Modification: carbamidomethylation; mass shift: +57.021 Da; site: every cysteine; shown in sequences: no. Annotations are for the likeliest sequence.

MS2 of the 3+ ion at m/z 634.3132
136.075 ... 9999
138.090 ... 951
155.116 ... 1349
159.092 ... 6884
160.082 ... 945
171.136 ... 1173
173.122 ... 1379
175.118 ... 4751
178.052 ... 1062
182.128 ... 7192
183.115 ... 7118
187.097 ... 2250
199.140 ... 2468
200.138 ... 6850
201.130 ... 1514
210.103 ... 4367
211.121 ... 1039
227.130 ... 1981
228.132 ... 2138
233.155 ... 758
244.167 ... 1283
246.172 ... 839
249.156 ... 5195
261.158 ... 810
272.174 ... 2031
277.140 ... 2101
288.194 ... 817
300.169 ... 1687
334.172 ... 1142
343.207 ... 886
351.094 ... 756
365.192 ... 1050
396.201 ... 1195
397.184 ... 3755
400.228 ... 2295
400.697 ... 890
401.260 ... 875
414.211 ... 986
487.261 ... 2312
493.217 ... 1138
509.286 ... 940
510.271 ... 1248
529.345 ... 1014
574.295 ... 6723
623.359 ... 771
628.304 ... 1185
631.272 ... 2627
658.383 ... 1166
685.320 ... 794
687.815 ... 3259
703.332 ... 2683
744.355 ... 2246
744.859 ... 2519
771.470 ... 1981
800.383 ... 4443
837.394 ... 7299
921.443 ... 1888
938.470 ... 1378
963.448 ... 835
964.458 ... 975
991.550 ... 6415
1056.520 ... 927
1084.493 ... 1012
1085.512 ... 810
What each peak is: 136.075 is imm Y | 837.394 is y14 2+ | 159.092 is imm W | 200.138 is a2 | 574.295 is y6 | 175.118 is y1 | 800.383 is y8 | 397.184 is b3-NH3 | 687.815 is y12 2+ | 703.332 is y7 | 631.272 is y11 2+ | 744.859 is y13 2+ M+1 | 487.261 is y5 | 400.228 is y4 | 744.355 is y13 2+ | 228.132 is b2 | 272.174 is internal-WL-CO | 921.443 is b7-NH3 | 300.169 is internal-WL | 938.470 is b7 | 510.271 is b4-NH3 | 396.201 is b3-H2O | 628.304 is p-H2O 3+ | 414.211 is b3 | 964.458 is y9 M+1 | 509.286 is b4-H2O | 400.697 is y8 2+ | 343.207 is y3 | 963.448 is y9 | 261.158 is internal-LF | 685.320 is y7-H2O
Candidate peptides: {"QVWLLFEYPESSGPAR, carrying a sodium ion in place of a proton (+21.982 Da) at an undetermined site": 0.90}

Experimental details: This one is from Mus musculus. Experimental condition: extract: anti-Kv1.2 immunoprecipitate (CHAPS-solubilised). The protease used was trypsin. Instrument of acquisition: Q Exactive.